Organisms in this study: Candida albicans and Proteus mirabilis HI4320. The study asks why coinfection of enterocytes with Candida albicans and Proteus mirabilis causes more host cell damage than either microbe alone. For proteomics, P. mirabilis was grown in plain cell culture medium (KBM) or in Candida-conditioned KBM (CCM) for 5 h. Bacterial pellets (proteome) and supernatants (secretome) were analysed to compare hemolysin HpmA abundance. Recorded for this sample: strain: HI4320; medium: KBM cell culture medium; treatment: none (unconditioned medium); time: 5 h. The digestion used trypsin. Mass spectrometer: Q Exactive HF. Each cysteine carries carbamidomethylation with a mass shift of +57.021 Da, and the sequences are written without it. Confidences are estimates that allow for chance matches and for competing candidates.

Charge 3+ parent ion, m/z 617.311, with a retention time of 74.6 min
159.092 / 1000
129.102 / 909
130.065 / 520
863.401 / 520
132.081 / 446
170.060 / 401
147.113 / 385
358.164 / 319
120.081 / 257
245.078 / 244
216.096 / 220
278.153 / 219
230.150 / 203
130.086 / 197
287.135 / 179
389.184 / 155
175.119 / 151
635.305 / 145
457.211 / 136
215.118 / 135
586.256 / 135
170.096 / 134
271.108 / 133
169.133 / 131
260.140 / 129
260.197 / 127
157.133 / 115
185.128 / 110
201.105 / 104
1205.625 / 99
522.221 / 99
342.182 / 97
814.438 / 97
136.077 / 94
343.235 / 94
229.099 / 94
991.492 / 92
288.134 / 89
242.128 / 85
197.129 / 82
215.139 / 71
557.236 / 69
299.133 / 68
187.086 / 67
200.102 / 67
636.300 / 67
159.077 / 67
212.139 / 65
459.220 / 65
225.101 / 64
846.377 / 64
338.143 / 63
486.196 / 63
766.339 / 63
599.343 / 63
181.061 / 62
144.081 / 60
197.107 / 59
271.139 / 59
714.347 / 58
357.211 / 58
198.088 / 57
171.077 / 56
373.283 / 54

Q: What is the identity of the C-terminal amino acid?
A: Lysine, symbol K.

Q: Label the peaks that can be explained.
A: y1-H2O 129.102 | y1-NH3 130.086 | y1 147.113 | immonium W 159.092 | a2 260.140 | int. QAA 271.139 | y2 278.153 | int. SQA 287.135 | b2 288.134 | int. PML 342.182 | int. ITK 343.235 | int. AAIT 357.211 | y3-H2O 389.184 | int. PMLD 457.211 | b4-NH3 486.196 | y4 522.221 | b5-NH3 557.236 | int. PMLDE 586.256 | y5 635.305 | y6 766.339 | y7-NH3 846.377 | y7 863.401 | y8 991.492 | y10 1205.625

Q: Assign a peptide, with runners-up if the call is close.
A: WTSQAAITKPMLDEMK (99%)

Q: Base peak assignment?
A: The peak at m/z 159.092 belongs to immonium W, i.e. the immonium ion of tryptophan.

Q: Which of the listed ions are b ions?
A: b2.

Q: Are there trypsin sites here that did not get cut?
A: No.

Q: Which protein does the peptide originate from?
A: O-antigen chain length determinant (wzz, B4F1Q0, Proteus mirabilis), residues 67 to 82.